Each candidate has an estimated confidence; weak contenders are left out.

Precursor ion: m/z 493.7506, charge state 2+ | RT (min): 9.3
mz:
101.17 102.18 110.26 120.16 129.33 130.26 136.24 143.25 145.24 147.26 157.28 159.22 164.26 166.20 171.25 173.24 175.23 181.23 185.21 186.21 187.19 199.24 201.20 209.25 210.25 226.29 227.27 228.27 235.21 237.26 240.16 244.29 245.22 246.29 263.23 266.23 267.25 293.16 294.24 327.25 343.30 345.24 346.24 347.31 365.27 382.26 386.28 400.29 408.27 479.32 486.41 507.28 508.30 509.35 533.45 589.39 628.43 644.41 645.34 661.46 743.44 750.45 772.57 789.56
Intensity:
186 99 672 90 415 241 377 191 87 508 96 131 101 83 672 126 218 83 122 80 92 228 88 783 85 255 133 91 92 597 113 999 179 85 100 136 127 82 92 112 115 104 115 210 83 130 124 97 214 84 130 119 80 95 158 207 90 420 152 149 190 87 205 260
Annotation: 147.26 = y1 +K, 244.29 = y2 +P, 343.30 = y3 +V, 294.24 = y5^2 +ED, 750.45 = y6 +Y, 237.26 = b2 +HV, 400.29 = b3 +Y, 644.41 = b5 +ED, 743.44 = b6 +V, 226.29 = y2-18, 382.26 = b3-18, 209.25 = a2, 136.24 = Imm-Y, 645.34 = b5 M+1
Best match: HVYEDVPK - 95%
Chemical formula: C45H67N11O14; Theoretical neutral mass: 985.4869 Da; Precursor error: -0.3 ppm; Matched intensity: 38%; Backbone bonds with an ion: 5 of 7; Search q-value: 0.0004; From protein: Enolase-phosphatase E1 (LOC411809, A0A7M7L4F2); Residues: 133-140; Organism: Apis mellifera; Measured neutral mass: 985.487 Da

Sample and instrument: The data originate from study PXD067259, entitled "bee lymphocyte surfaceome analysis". Sampled organism(s): Apis mellifera. Experimental condition: material: hemocytes; extract: cell-surface tryptic shaving peptides. Protein digestion was performed with trypsin. Data were collected with HCD fragmentation on Orbitrap Exploris 240. Low-resolution MS/MS; allow 0.5 m/z on fragment masses.